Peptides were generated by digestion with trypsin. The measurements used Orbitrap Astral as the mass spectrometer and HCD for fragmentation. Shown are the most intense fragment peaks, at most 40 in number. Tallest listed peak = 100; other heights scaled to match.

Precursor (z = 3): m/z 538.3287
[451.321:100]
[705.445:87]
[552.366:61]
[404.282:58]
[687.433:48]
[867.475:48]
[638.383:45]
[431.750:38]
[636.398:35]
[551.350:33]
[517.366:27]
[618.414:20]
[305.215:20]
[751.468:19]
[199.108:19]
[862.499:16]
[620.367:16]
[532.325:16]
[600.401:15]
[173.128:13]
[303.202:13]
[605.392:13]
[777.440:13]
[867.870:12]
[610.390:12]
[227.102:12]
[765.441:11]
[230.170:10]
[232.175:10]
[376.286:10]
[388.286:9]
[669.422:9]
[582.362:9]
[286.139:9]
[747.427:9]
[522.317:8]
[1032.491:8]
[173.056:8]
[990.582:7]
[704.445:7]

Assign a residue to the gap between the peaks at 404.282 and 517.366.
Here the gap is 113.084, a match for leucine or isoleucine (L/I) with its residue mass of 113.084.

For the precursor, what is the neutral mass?
The neutral mass is 1611.964 Da, from (m/z − 1.00728) × 3.

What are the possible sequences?
[TMTpro]-VLTSLGDATK[TMTpro], probability 99%

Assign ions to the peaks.
173.06: int GD | 286.14: int LGD | 303.20: y3-H2O^2 | 305.22: cleaved tag | 376.29: a1 | 404.28: b1 | 451.32: y1 | 517.37: b2 | 532.33: parent-H2O^3 | 552.37: y2 | 600.40: b3-H2O | 605.39: y3-H2O | 618.41: b3 | 687.43: b4-H2O | 705.45: b4 | 777.44: y5-H2O | 990.58: b7

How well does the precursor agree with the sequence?
The error is -3.1 ppm relative to the theoretical m/z of 538.3304.

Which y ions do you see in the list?
y1 and y2.

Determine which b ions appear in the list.
b1, b2, b3, b4 and b7.

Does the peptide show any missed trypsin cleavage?
Missed sites: 0.